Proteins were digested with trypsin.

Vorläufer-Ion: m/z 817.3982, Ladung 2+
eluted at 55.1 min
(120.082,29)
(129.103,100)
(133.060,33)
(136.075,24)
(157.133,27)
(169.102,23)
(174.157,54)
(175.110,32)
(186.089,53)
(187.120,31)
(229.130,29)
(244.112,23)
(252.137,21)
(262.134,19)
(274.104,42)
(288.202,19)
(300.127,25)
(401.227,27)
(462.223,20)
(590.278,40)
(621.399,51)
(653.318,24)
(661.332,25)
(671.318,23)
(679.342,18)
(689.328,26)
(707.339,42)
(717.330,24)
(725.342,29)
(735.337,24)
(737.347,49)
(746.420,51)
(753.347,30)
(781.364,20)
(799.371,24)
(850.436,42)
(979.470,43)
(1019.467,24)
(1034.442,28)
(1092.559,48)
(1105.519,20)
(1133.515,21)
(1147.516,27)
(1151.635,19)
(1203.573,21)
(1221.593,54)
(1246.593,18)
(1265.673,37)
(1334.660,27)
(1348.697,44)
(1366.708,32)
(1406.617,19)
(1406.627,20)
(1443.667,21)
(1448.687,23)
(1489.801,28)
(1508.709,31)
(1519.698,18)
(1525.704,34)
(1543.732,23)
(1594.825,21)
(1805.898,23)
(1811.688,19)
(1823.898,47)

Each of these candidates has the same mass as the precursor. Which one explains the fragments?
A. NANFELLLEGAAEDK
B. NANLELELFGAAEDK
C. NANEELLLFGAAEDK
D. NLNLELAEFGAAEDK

Answer: B, NANLELELFGAAEDK.

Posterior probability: 0.90
Peak annotations:
120.082	Imm-F
129.103	y(1)-H2O
186.089	b(2)
300.127	b(3)
462.223	y(4)
590.278	y(6)
737.347	y(7)
850.436	y(8)
979.470	y(9)
1092.559	y(10)
1203.573	y(11)-H2O
1221.593	y(11)
1334.660	y(12)